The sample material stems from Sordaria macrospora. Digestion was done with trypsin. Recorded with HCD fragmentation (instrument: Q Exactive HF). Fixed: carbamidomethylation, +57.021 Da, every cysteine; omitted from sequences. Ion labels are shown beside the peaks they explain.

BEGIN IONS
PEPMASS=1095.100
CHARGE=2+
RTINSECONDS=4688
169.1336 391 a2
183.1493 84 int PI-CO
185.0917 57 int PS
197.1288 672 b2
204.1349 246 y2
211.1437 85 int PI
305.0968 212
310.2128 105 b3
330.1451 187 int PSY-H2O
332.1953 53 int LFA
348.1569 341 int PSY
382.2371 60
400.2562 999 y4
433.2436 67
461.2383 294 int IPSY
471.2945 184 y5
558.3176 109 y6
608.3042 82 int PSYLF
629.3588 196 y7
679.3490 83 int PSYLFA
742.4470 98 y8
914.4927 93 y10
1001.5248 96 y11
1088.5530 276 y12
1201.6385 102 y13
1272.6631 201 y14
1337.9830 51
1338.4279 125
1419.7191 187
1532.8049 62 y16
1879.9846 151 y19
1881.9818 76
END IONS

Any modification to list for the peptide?
None.

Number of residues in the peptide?
It has 22 residues.

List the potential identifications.
VPIPSYLFALSSGDIASAPVGK
Conf.: confident
Could also be: none close

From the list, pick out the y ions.
y2, y4, y5, y6, y7, y8, y10, y11, y12, y13, y14, y16 and y19.

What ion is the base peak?
The signal at m/z 400.2562 corresponds to y4, namely the last 4 residues (PVGK), charge 1+.

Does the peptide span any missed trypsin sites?
No.

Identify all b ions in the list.
b2 and b3.